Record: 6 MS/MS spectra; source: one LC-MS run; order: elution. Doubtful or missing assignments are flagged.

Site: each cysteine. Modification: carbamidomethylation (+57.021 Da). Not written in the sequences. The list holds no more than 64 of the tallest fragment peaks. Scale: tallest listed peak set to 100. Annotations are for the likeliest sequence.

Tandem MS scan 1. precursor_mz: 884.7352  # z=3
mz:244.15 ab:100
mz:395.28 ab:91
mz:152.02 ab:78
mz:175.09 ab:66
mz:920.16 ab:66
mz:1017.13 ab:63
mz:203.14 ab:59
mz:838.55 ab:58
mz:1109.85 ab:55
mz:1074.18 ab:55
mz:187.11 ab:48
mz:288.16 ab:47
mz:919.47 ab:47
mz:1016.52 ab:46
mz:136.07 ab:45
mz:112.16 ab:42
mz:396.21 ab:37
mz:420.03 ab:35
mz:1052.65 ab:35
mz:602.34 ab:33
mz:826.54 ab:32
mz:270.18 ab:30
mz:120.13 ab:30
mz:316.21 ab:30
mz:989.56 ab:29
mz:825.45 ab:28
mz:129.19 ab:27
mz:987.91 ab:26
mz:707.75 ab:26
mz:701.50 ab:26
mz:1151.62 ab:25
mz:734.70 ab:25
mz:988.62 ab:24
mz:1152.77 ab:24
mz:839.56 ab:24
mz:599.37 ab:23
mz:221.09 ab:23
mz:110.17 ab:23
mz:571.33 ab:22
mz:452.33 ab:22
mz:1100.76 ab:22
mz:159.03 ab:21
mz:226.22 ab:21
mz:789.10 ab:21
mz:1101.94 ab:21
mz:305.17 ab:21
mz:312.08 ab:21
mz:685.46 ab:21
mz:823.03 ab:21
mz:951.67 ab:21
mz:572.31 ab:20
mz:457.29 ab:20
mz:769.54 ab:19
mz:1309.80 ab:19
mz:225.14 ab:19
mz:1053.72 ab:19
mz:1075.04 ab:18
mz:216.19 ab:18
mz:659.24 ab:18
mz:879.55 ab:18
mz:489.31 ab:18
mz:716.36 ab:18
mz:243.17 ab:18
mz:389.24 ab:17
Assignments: 175.09 -> y1, 395.28 -> y3, 825.45 -> y6, 826.54 -> y13(2+), 919.47 -> y15(2+), 987.91 -> y16(2+), 659.24 -> y16(3+), 1016.52 -> y17(2+), 1074.18 -> y18(2+), 716.36 -> y18(3+), 1109.85 -> y19(2+), 789.10 -> y20(3+), 823.03 -> y21(3+), 187.11 -> b2, 288.16 -> b3, 1100.76 -> y19-H2O(2+), 270.18 -> b3-H2O, 110.17 -> H immonium, 120.13 -> F immonium, 136.07 -> Y immonium, 159.03 -> W immonium
Peptide call: GETFADGHGQ(deam)LLNTNRDWEDGYR
P(correct): 45%
Runners-up: GETFADGHGQLLNTN(deam)RDWEDGYR (prob. 25%); GETFADGHGQLLN(deam)TNRDWEDGYR (prob. 15%); something unlisted (prob. 15%)
Observed mass: 2651.184 Da

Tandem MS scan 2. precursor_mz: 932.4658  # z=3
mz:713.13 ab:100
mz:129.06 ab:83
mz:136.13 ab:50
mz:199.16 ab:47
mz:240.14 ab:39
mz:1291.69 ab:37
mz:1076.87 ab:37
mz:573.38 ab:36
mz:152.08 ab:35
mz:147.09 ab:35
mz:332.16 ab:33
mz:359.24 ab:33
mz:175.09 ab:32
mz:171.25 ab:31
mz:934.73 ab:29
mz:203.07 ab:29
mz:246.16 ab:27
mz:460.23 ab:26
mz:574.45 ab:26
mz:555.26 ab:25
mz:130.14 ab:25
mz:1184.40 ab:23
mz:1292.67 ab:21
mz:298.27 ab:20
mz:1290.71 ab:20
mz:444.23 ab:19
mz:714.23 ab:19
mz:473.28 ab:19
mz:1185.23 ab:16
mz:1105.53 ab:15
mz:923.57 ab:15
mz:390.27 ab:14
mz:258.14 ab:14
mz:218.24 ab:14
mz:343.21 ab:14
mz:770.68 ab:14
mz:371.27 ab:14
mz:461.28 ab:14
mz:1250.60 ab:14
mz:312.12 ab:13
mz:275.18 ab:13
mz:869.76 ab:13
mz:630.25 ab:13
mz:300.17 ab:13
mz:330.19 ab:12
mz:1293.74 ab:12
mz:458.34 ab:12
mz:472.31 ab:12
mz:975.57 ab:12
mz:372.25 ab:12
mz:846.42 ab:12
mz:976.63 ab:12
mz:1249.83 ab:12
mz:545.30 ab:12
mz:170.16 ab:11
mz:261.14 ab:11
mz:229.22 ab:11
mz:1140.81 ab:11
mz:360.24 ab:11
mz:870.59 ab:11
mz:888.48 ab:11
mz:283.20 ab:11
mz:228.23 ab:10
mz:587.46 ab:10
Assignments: none made
Peptide call: unassigned
Observed mass: 2794.376 Da

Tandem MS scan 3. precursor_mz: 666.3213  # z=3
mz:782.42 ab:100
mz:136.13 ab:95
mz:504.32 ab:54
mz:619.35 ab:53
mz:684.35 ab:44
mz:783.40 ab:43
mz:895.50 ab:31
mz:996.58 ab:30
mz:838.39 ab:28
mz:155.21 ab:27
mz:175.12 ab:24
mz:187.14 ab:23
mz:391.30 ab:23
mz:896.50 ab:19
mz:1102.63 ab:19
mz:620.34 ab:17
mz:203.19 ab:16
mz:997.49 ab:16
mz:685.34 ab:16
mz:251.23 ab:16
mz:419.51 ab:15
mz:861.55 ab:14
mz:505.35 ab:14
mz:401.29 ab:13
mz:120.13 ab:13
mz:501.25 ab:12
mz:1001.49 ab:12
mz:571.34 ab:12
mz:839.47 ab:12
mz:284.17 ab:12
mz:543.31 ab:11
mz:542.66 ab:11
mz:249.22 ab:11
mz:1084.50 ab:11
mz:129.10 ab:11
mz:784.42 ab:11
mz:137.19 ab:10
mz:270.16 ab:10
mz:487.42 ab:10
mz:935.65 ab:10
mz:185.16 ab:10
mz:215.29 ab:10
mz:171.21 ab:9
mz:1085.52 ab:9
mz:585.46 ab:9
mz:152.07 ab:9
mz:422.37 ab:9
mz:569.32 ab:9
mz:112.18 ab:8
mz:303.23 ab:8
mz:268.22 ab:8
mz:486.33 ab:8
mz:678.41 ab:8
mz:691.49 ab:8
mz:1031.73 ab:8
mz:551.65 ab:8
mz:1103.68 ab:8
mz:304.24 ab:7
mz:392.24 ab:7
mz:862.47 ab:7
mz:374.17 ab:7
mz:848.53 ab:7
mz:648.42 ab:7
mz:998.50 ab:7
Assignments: 175.12 -> y1, 304.24 -> y2, 504.32 -> y4, 619.35 -> y5, 782.42 -> y6, 895.50 -> y7, 996.58 -> y8, 268.22 -> b2, 569.32 -> b5, 684.35 -> b6, 838.39 -> b8, 1001.49 -> b9, 501.25 -> b9(2+), 1102.63 -> b10, 551.65 -> b10(2+), 374.17 -> y3-NH3, 486.33 -> y4-H2O, 648.42 -> y11-H2O(2+), 251.23 -> b2-NH3, 422.37 -> b4-H2O, 1084.50 -> b10-H2O, 112.18 -> a1, 391.30 -> y3 or b7(2+), 136.13 -> Y immonium, 505.35 -> y4 isotope, 620.34 -> y5 isotope, 685.34 -> b6 isotope, 783.40 -> y6 isotope, 839.47 -> b8 isotope, 896.50 -> y7 isotope, 997.49 -> y8 isotope, 1085.52 -> b10-H2O isotope, 1103.68 -> b10 isotope
Peptide call: (+26)-LKDGEDPGYTLYDLSER
P(correct): 80%
Runners-up: something unlisted (prob. 20%)
Observed mass: 1995.942 Da

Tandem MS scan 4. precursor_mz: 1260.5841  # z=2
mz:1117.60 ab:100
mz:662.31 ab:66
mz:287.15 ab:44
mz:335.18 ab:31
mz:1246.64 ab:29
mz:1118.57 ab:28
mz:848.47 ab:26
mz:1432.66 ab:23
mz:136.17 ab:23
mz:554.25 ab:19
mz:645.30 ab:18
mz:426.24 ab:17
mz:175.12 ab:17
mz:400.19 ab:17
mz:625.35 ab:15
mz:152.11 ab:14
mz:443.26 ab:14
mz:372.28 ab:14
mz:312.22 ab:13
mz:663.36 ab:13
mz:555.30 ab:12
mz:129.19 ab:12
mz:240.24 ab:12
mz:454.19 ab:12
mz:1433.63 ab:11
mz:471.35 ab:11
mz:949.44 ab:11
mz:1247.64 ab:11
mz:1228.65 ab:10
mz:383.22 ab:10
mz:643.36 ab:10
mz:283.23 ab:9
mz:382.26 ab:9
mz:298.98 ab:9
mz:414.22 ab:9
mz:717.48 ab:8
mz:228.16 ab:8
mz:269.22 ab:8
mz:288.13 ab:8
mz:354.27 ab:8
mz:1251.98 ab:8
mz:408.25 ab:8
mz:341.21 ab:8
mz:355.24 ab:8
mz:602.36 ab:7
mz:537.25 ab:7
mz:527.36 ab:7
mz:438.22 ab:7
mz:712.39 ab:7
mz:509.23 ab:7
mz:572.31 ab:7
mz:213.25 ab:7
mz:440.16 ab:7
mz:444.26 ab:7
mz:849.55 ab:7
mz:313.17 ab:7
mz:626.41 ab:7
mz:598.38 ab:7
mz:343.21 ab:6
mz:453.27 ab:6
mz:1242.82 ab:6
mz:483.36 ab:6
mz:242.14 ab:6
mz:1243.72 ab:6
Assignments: 175.12 -> y1, 335.18 -> y2, 662.31 -> y5, 848.47 -> y6, 949.44 -> y7, 1117.60 -> y9, 1246.64 -> y10, 1432.66 -> y11, 287.15 -> b3, 400.19 -> b4, 471.35 -> b5, 572.31 -> b6, 643.36 -> b7, 645.30 -> y5-NH3, 1228.65 -> y10-H2O, 269.22 -> b3-H2O, 382.26 -> b4-H2O, 383.22 -> b4-NH3, 453.27 -> b5-H2O, 454.19 -> b5-NH3, 554.25 -> b6-H2O, 625.35 -> b7-H2O, 712.39 -> b8-H2O, 372.28 -> a4, 443.26 -> a5, 663.36 -> y5 isotope, 849.55 -> y6 isotope, 1118.57 -> y9 isotope, 1247.64 -> y10 isotope, 1433.63 -> y11 isotope
Peptide call: N(deam)GNLATASTEKWEPATWPTECR
P(correct): 55%
Runners-up: NGN(deam)LATASTEKWEPATWPTECR (prob. 40%)
Observed mass: 2519.154 Da

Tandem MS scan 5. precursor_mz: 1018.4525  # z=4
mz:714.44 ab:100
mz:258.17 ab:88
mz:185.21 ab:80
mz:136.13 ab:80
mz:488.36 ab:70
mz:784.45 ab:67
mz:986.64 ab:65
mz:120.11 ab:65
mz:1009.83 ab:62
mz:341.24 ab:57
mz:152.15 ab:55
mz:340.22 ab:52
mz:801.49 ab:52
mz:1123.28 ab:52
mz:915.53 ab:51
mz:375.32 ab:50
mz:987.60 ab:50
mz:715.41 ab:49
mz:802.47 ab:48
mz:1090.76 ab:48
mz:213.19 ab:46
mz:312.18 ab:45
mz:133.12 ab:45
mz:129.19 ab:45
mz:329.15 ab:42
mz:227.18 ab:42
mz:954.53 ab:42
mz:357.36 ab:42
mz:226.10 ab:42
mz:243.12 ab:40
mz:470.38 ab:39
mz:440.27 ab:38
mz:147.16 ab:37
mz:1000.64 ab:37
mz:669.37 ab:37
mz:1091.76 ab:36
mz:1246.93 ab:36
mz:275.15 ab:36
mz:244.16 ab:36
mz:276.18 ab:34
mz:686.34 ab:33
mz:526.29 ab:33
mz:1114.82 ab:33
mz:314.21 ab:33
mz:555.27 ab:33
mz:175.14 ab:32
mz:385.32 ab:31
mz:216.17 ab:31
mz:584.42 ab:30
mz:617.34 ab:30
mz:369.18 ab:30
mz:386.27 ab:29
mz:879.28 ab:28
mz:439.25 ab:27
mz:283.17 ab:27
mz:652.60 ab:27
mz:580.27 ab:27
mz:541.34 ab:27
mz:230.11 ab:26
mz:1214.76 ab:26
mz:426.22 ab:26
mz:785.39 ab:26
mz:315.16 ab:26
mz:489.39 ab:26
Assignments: 147.16 -> y1, 276.18 -> y2, 375.32 -> y3, 488.36 -> y4, 617.34 -> y5, 714.44 -> y6, 801.49 -> y7, 986.64 -> y9, 213.19 -> b2, 341.24 -> b3, 470.38 -> b4, 541.34 -> b5, 669.37 -> b7, 784.45 -> b8, 915.53 -> b9, 129.19 -> y1-H2O, 580.27 -> b6-H2O, 185.21 -> a2, 120.11 -> F immonium, 489.39 -> y4 isotope, 715.41 -> y6 isotope, 785.39 -> b8 isotope, 987.60 -> y9 isotope
Peptide call: LVQEAGADMIECNFSCPQMTSHAM(ox)GSDVGQSPELVEK selected as M+2
P(correct): 50%
Runners-up: LVQEAGADMIECNFSCPQM(ox)TSHAMGSDVGQSPELVEK selected as M+2 (prob. 30%); something unlisted (prob. 20%)
Observed mass: 4069.781 Da (M+2 peak)

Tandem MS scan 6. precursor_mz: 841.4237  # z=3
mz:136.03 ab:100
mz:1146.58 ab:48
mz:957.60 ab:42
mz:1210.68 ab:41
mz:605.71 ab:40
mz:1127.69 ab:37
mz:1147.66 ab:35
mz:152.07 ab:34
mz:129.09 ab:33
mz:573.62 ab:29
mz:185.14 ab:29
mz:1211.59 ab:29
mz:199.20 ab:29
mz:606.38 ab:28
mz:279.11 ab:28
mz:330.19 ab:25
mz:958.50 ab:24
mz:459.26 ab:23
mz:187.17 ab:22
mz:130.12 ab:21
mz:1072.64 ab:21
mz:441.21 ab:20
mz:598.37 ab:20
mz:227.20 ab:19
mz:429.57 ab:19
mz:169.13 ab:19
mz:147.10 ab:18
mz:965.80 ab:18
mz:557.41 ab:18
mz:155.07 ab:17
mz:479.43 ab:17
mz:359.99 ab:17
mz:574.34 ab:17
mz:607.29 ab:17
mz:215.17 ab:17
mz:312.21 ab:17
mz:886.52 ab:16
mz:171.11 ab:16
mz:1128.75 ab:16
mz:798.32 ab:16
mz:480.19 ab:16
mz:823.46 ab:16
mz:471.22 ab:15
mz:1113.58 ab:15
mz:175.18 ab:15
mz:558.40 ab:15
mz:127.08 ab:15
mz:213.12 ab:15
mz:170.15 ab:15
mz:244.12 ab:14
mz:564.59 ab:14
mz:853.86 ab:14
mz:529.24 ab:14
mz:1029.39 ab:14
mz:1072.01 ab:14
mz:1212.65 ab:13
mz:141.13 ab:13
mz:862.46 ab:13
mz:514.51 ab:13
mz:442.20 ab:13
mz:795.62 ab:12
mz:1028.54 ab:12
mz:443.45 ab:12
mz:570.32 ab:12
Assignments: 147.10 -> y1, 1113.58 -> y9, 557.41 -> y9(2+), 1210.68 -> y10, 605.71 -> y10(2+), 598.37 -> b6, 886.52 -> b9, 957.60 -> b10, 479.43 -> b10(2+), 1127.69 -> b12, 564.59 -> b12(2+), 129.09 -> y1-H2O, 136.03 -> Y immonium, 958.50 -> b10 isotope, 1128.75 -> b12 isotope, 1211.59 -> y10 isotope
Peptide call: KELAGVAGCAVAIAPPEMYIDM(ox)AK selected as M+1
P(correct): 55%
Runners-up: KELAGVAGCAVAIAPPEM(ox)YIDMAK selected as M+1 (prob. 30%)
Observed mass: 2521.249 Da (M+1 peak)

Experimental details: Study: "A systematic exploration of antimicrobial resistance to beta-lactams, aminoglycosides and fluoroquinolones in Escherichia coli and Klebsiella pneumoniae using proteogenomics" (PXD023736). The sample material stems from Escherichia coli. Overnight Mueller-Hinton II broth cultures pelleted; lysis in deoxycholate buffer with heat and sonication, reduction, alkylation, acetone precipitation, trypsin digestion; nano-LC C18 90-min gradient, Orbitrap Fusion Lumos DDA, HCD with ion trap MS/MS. Experimental condition: material: cell pellet; medium: Mueller-Hinton II broth; time: overnight culture. Protein cleavage by trypsin. Instrument and fragmentation method: Orbitrap Fusion Lumos, HCD. Fragments were measured at unit resolution, so match them within 0.5 m/z.